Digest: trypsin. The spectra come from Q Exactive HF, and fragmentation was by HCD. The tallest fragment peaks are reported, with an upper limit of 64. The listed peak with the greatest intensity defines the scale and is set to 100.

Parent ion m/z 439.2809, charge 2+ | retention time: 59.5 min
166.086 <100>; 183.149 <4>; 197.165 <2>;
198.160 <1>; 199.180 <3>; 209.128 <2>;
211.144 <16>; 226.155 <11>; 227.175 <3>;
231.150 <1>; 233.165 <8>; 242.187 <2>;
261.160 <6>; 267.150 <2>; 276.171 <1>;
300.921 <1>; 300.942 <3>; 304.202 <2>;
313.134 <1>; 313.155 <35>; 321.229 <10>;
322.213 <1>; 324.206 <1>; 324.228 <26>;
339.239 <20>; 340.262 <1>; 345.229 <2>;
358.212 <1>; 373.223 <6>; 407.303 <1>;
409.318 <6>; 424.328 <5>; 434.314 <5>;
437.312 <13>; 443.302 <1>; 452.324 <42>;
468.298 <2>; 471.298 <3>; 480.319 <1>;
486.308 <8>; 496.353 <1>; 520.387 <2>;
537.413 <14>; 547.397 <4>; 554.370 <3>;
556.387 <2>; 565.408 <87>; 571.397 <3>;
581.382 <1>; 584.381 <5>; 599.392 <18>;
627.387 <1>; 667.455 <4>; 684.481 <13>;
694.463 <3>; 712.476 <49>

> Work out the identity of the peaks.
y(1) +F (166.086), y(2) +F (313.155), b(2) +KP (226.155), b(3) +L (339.239), b(4) +I (452.324), b(5) +I (565.408), b(6) +F (712.476), b(2)-NH3 (209.128), b(3)-H2O (321.229), b(3)-NH3 (322.213), b(4)-H2O (434.314), b(5)-H2O (547.397), b(6)-H2O (694.463), a(2) (198.160), a(4) (424.328), a(5) (537.413), a(6) (684.481), internal-PL-CO (183.149), internal-LI-CO (199.180), internal-PL (211.144), internal-LI (227.175), internal-IF-CO (233.165), internal-IF (261.160), internal-PLI (324.228), internal-LII (340.262), internal-PLII (437.312), internal-PLIIF (584.381)

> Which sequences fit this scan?
KPLIIFF
Confidence: fairly confident, 95%

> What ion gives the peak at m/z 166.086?
Identity of m/z 166.086: y(1) - the last residue (F), charge 1+.